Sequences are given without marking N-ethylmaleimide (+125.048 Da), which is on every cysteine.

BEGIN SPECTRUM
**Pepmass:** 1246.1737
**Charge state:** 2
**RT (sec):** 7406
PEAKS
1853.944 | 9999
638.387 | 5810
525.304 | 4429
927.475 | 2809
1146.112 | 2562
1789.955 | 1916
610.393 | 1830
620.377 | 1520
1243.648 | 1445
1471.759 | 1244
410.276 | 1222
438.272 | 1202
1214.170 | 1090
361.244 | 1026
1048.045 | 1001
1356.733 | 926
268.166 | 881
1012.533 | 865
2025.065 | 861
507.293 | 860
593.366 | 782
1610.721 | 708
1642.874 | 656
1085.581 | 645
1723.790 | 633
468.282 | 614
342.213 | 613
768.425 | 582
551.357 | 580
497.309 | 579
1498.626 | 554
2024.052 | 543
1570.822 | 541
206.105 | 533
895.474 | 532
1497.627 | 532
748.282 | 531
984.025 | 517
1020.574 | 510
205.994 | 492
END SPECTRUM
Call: LSPVAGIPDAVDISAGGM(+15.99)HNLVLTK
Probability: 90%
Alternative assignments: -
Theoretical neutral mass: 2490.3152 Da; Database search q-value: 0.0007; Observed mass: 2490.333 Da; Order taken from the database: L1-S2, P3-V4, P8-A10, S14-A15, G16-V22, L23-K25
Matched peaks: 268.166 internal PVA | 361.244 y3 | 438.272 internal PVAGI | 468.282 b5 | 497.309 a6 | 507.293 b6-H2O | 525.304 b6 | 610.393 a7 | 620.377 b7-H2O | 638.387 b7 | 895.474 y18-CH4SO(2+) | 927.475 y18(2+) | 984.025 y19(2+) | 1012.533 y20(2+) | 1020.574 b11 | 1048.045 y21(2+) | 1085.581 y10 | 1146.112 y23(2+) | 1214.170 p-CH4SO(2+) | 1243.648 y12 | 1356.733 y13 | 1471.759 y14 | 1570.822 y15 | 1789.955 y18-CH4SO | 1853.944 y18 | 2024.052 y20 | 2025.065 y20 iso1

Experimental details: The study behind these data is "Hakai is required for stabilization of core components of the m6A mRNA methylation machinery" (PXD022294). Sample: Drosophila melanogaster. The study asks how the E3 ubiquitin ligase Hakai contributes to the m6A mRNA methyltransferase complex in Drosophila S2R+ cells. Proteome analyses compared Hakai-depleted cells with lacZ dsRNA control cells using SILAC forward and reverse label swaps, and label-free proteomes were acquired for control knockdowns. Conditions of this sample: strain: S2R+; material: cells; silac mix: Hakai knockdown (heavy) vs lacZ control knockdown (light), forward. Protease for the digest: trypsin. Spectra were acquired by HCD fragmentation; the instrument was Q Exactive Plus.